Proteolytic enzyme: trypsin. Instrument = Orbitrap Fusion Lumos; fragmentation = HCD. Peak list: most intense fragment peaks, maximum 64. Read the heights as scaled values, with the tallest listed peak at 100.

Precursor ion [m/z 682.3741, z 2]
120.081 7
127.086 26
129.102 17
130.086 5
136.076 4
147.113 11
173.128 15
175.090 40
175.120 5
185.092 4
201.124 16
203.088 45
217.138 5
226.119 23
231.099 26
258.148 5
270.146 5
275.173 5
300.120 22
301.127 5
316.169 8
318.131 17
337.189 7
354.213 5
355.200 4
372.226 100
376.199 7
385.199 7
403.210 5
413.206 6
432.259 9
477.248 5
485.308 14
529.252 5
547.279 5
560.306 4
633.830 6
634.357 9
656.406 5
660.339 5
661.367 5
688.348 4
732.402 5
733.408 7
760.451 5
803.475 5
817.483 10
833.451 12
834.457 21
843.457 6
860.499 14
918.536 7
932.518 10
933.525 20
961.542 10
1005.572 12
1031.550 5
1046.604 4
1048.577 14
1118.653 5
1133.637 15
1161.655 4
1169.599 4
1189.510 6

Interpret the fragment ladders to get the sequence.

The precursor's neutral mass is 1362.734 Da, given m/z 682.3741 and charge 2+.

In the y series, reading runs from the C-terminus and begins at water plus a proton (19.018):
y1 147.113: +128.095 = K
y2 275.173: +128.060 = Q
y3 372.226: +97.053 = P
y4 485.308: +113.082 = L/I
y5 656.406: +171.098 = K(+43.01)
y6 803.475: +147.069 = F
y7 860.499: +57.024 = G
y8 961.542: +101.043 = T
y9 1048.577: +87.035 = S
y10 1161.655: +113.078 = L/I
Spacing between the final y ion and MH+: 202.09 = possibly A + M, or T + T (order not shown)

Take a proton (1.007) as the start and read the b series from the N-terminus:
b2 203.088: +202.081 = possibly A + M, or T + T (order not shown)
b3 316.169: +113.081 = L/I

So far the sequence reads <gap 202.081>LSTGFK(carb)LPQK, with masses in place of the unread parts. L = Leu or Ile.

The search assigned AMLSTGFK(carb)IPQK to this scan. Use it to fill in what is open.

202.081 Da is AM, whose residues add up to 202.078.
Its calculated mass is 1362.733 Da, and the precursor gives 1362.734.

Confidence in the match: 90%
Explained peaks:
imm F: 120.081
y1-H2O: 129.102
y1-NH3: 130.086
y1: 147.113
internal-LS-CO: 173.128
a2: 175.090
internal-LS: 201.124
b2: 203.088
internal-PQ: 226.119
y2-NH3: 258.148
y2: 275.173
b3: 316.169
y3-H2O: 354.213
y3-NH3: 355.200
y3: 372.226
internal-GFK(carb): 376.199
internal-FK(carb)I: 432.259
internal-TGFK(carb): 477.248
y4: 485.308
y5: 656.406
y6: 803.475
y7-NH3: 843.457
y7: 860.499
y8: 961.542
y9-NH3: 1031.550
y9: 1048.577
y10: 1161.655